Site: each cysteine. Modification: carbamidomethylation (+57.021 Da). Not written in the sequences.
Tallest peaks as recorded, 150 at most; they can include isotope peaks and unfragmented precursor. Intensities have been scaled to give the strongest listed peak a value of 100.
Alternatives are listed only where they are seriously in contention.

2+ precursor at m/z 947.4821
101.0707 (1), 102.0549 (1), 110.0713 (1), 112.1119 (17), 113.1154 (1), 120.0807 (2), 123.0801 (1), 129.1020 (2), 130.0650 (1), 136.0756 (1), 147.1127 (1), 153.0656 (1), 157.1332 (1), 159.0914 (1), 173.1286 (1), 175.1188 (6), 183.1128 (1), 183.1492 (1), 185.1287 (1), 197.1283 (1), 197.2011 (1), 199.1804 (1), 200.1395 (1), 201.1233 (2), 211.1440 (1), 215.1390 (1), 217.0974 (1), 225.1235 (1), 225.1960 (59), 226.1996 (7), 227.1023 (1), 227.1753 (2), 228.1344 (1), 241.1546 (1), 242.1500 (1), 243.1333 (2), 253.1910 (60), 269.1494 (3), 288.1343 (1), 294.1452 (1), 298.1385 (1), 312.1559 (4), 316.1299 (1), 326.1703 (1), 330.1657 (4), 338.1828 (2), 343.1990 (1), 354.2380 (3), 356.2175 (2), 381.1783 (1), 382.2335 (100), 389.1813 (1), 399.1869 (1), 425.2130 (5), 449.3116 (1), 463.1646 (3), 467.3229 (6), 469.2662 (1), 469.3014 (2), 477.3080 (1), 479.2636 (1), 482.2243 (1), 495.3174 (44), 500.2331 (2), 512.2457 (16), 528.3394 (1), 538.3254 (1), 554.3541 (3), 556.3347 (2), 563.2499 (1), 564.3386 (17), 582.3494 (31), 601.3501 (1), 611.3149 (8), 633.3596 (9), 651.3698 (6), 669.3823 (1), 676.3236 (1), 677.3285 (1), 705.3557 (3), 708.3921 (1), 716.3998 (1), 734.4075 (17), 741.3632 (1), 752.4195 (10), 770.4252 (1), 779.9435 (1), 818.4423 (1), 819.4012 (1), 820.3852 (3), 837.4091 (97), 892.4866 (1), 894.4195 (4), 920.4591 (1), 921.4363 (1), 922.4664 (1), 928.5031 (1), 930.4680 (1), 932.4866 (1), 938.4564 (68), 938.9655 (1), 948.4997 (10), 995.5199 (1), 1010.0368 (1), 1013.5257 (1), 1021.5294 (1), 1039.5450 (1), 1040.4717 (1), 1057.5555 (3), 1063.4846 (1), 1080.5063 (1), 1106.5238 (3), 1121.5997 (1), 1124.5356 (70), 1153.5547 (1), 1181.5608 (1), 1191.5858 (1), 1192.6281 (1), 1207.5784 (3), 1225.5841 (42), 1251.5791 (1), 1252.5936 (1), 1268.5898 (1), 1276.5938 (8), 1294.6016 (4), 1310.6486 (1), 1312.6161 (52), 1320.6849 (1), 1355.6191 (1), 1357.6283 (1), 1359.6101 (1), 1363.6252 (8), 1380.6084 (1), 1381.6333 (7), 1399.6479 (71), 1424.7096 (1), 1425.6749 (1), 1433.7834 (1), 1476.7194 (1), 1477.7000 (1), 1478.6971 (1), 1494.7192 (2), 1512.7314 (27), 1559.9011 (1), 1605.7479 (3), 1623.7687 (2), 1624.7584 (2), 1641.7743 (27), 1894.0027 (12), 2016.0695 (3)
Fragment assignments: y1 = 175.1188 | y2 = 338.1828 | y3 = 425.2130 | y4 = 512.2457 | y5 = 611.3149 | y7 = 837.4091 | y8 = 938.4564 | y9 = 1124.5356 | y10 = 1225.5841 | y11 = 1312.6161 | y12 = 1399.6479 | y13 = 1512.7314 | y14 = 1641.7743 | b2 = 253.1910 | b3 = 382.2335 | b4 = 495.3174 | b5 = 582.3494 | b6 = 669.3823 | b7 = 770.4252 | b9 = 1057.5555 | y7-H2O = 819.4012 | y7-NH3 = 820.3852 | y8-NH3 = 921.4363 | y9-H2O = 1106.5238 | y10-H2O = 1207.5784 | y11-H2O = 1294.6016 | y12-H2O = 1381.6333 | y13-H2O = 1494.7192 | y14-H2O = 1623.7687 | b4-H2O = 477.3080 | b5-H2O = 564.3386 | b6-H2O = 651.3698 | b7-H2O = 752.4195 | b9-H2O = 1039.5450 | a1 = 112.1119 | a2 = 225.1960 | a3 = 354.2380 | a4 = 467.3229 | a5 = 554.3541 | internal-LS-CO = 173.1286 | internal-LS-H2O = 183.1128 | internal-LS = 201.1233 | internal-LE-CO = 215.1390 | internal-LE-H2O = 225.1235 | internal-PE = 227.1023 | internal-LE = 243.1333 | internal-TW = 288.1343 | internal-ELS-H2O = 312.1559 | internal-PEV = 326.1703 | internal-ELS = 330.1657 | internal-LEL = 356.2175 | internal-TWT = 389.1813 | internal-PEVSS = 500.2331 | imm. E = 102.0549 | imm. Y = 136.0756 | imm. W = 159.0914 | a1 M+1 = 113.1154 | a2 M+1 = 226.1996 | y14-H2O M+1 = 1624.7584
Interpretation: [+26.0157]-LLELSSTWTPEVSSYR
Match confidence: fairly high
Matched intensity: 86%
Backbone bonds with an ion: 13 of 15
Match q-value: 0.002
Observed mass: 1892.950 Da
Residues whose order the peaks leave open: L1-L2, P10-E11

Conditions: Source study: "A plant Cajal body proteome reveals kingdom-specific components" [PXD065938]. The sample originates from Nicotiana benthamiana. Recorded for this sample: material: leaf nuclear fractions and isolated Cajal bodies; extract: fluorescence-activated sorted nuclei and particles, crosslink reversed; method: label-free, Orbitrap Exploris 480, top20 HCD; pooled peak list. Protease for the digest: trypsin. Multiply charged fragments may be listed at their singly charged m/z, since the data were charge-deconvoluted.